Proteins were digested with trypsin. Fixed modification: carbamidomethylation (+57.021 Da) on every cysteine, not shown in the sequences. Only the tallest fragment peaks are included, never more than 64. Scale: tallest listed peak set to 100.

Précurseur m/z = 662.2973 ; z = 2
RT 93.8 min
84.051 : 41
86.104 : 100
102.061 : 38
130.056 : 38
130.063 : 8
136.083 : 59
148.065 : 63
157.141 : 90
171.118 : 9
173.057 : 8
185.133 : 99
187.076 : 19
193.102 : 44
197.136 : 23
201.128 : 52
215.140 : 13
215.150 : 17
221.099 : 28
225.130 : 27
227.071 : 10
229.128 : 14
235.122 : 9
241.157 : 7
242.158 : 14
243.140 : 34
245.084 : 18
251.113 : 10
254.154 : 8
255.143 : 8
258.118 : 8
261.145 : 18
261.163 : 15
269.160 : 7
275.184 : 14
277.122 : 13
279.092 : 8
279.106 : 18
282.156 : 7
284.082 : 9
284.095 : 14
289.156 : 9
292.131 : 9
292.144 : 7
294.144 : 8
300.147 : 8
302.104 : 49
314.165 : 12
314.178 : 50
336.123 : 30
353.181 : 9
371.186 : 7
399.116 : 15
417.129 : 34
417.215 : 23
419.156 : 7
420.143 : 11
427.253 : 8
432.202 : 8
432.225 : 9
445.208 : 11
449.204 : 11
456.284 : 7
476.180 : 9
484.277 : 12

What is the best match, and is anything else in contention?
ALELGYDGEDLE - 99%

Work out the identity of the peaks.
  148.065 y1+ +E
  261.145 y2+ +L
  185.133 b2+ +AL
  314.165 b3+ +E
  427.253 b4+ +L
  484.277 b5+ +G
  243.140 y2-H2O+
  456.284 a5+

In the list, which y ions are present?
y1 and y2.

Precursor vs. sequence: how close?
The deviation from the calculated m/z of 662.3012 is -5.8 ppm.

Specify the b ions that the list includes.
b2, b3, b4 and b5.

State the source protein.
DUF2130 domain-containing protein (C2842_05900, A0AAC8N128, Helicobacter pylori), residues 421 to 432 (shared; other genes: 22).